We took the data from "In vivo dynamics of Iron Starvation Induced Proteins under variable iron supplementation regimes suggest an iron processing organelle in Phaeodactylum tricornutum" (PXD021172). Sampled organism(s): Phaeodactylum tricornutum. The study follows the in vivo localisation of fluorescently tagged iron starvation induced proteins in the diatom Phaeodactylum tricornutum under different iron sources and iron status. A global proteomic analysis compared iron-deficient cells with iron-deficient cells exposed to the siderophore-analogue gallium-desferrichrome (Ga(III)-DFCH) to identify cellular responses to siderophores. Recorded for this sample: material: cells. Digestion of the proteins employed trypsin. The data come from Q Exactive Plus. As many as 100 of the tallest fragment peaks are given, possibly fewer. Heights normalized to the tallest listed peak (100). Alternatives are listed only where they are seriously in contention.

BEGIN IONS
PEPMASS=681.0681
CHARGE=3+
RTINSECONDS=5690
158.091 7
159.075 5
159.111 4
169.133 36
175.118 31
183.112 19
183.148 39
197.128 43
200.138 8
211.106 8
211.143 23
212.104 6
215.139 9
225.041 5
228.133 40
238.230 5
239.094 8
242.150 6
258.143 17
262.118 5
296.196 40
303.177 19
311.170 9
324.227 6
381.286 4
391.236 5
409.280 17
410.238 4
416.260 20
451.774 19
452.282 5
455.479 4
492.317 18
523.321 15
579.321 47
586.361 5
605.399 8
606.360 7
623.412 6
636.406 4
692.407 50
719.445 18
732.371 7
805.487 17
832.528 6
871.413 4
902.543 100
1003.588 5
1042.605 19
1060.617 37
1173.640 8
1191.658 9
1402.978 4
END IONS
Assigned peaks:
158.09  y1-NH3
159.08  internal-GT
169.13  internal-PV-CO
175.12  y1
183.15  internal-PL-CO
197.13  internal-PV
200.14  a2
211.11  b2-NH3
211.14  internal-PL
212.10  internal-NP
215.14  internal-LT
228.13  b2
242.15  internal-LGA
296.20  internal-PVV
303.18  y3
311.17  internal-NPV
324.23  internal-PLI
409.28  internal-PVVL
410.24  internal-NPVV
416.26  y4
451.77  y8 2+
523.32  b5
579.32  y5
623.41  internal-PVVLTL
636.41  b6
692.41  y6
719.45  b7-H2O
805.49  y7
832.53  b8-H2O
902.54  y8
1003.59  y9
1042.61  y10-H2O
1060.62  y10
1173.64  y11-H2O
1191.66  y11
Candidate: INPVVLTLMGTPLIYLGAR
Chance of being right: 0.99
Lower-ranked matches: none found
Modified residues: none
Theoretical neutral mass: 2040.1806 Da
Intensity explained: 85%
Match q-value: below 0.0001
Protein match: Uncharacterized protein (PTTT1_LOCUS765, A0A8J9WZ54)
Protein positions: 127-145
Species: Phaeodactylum tricornutum
Order taken from the database: I1-N2, P3-V5, T7-L8, G17-A18